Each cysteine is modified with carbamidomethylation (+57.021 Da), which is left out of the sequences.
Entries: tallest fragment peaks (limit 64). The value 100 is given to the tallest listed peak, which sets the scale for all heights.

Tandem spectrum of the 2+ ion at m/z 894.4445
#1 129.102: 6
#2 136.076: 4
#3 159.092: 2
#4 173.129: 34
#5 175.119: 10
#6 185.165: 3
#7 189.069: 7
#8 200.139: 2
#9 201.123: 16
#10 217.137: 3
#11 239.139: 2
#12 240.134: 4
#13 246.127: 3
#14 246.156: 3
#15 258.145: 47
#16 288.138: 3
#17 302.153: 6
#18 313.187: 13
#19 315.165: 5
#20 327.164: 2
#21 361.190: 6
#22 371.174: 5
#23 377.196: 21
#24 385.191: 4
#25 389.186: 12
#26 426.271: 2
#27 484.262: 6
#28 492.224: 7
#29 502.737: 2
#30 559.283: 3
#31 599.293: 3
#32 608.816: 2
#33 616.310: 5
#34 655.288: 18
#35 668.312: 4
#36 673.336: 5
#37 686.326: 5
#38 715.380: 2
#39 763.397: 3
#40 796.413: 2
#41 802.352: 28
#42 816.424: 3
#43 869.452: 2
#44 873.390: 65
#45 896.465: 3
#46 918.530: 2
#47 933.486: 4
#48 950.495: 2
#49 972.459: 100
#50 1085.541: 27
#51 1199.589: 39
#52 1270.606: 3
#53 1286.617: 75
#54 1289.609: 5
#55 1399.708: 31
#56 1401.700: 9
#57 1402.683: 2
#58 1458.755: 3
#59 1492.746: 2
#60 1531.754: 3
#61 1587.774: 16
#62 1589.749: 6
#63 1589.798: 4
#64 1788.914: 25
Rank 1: TVGMLSNIVAFYDMAR
Confidence: near certain, 99%
Mods: none
Formula: C79H126N20O23S2
Calculated monoisotopic mass: 1786.8746 Da
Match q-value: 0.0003
Protein match: H(+)-transporting two-sector ATPase (NEMVEDRAFT_v1g246966, A7SRN1)
Neutral mass: 1786.874 Da
Residues the ladder does not order: T1-V2
Assigned peaks:
136.076	imm(Y)
173.129	a2
175.119	y1
189.069	GM internal
201.123	b2
240.134	b3-H2O
246.156	y2
258.145	b3
288.138	VGM internal
302.153	GML internal
315.165	LSN internal
361.190	a4
371.174	b4-H2O
377.196	y3
389.186	b4
484.262	b5-H2O
492.224	y4
655.288	y5
686.326	b7-NH3
802.352	y6
816.424	b8
873.390	y7
972.459	y8
1085.541	y9
1199.589	y10
1286.617	y11
1399.708	y12
1587.774	y14

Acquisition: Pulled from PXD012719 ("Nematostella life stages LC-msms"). The origin of the sample is Nematostella vectensis. enzyme=trypsin. Instrument | Q Exactive. Multiply charged fragments may be listed at their singly charged m/z, since the data were charge-deconvoluted.